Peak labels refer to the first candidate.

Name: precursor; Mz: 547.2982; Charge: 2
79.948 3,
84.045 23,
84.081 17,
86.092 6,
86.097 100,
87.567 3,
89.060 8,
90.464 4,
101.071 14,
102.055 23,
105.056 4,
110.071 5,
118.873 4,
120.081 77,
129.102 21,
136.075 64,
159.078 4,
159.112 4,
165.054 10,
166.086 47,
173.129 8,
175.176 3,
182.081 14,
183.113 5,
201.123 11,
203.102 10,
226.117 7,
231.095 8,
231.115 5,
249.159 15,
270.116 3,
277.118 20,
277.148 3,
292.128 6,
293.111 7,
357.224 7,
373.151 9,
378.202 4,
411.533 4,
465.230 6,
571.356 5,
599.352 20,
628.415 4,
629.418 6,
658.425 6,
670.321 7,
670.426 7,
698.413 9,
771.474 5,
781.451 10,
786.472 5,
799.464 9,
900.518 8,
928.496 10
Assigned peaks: 166.086 is y1; 201.123 is b2; 357.224 is b3; 599.352 is b5; 698.413 is b6; 799.464 is b7; 928.496 is b8; 277.118 is y2-H2O; 183.113 is b2-H2O; 781.451 is b7-H2O; 173.129 is a2; 571.356 is a5; 670.426 is a6; 771.474 is a7; 900.518 is a8; 203.102 is int. TE-CO; 231.095 is int. TE; 84.045 is imm(E-H2O); 86.097 is imm(L/I); 102.055 is imm(E); 120.081 is imm(F)
Putative peptide: SLRLEVTEF - confident, 99%
Modifications: none | Molecular formula: C49H80N12O16 | Error: +0.3 ppm | Bonds covered: 6 of 8 | Taxon: Homo sapiens | Neutral mass: 1092.582 Da

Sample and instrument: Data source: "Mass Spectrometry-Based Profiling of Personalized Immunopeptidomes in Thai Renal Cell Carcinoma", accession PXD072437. The specimen is from Homo sapiens. The sample: material: kidney tumour tissue; clinical group: renal cell carcinoma; extract: HLA class I immunopeptides (W6/32 immunoprecipitation); fraction: 6. Digestion enzyme: none used. Recorded on Q Exactive HF.